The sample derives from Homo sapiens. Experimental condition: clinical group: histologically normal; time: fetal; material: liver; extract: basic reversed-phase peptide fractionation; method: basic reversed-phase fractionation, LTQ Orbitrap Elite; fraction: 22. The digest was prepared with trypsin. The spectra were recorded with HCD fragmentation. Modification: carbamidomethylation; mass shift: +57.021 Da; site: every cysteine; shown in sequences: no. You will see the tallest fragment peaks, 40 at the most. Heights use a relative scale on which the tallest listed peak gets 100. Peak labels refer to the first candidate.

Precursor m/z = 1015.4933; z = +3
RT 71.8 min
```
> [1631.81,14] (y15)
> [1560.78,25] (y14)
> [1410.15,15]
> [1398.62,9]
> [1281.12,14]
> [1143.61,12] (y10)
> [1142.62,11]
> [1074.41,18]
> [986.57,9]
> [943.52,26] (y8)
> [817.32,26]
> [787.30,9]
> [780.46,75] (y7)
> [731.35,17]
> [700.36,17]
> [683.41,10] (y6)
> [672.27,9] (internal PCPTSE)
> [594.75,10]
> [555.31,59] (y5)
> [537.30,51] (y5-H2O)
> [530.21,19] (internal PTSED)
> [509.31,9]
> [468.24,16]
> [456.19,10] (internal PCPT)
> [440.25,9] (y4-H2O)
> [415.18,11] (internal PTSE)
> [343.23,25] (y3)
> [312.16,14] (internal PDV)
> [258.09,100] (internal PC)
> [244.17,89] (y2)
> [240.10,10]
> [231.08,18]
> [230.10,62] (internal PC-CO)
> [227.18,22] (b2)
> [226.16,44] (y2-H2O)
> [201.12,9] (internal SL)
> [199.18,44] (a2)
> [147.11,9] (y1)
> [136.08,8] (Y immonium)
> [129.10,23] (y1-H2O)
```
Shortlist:
1. ILPCPTSEDTADLAGCSLQ[Deamidated]AYPKPDVPK [0.90]
Monoisotopic mass: 3043.4518 Da
Error: +2.0 ppm
Matched intensity: 79%
Cleavages seen: 11 of 27
Protein: Hemogen (HEMGN, Q9BXL5)
Location: 241-268
Precursor neutral mass: 3043.458 Da
Stretches of unproven order: P3-L13, G15-L18, Q19-A20, P24-D25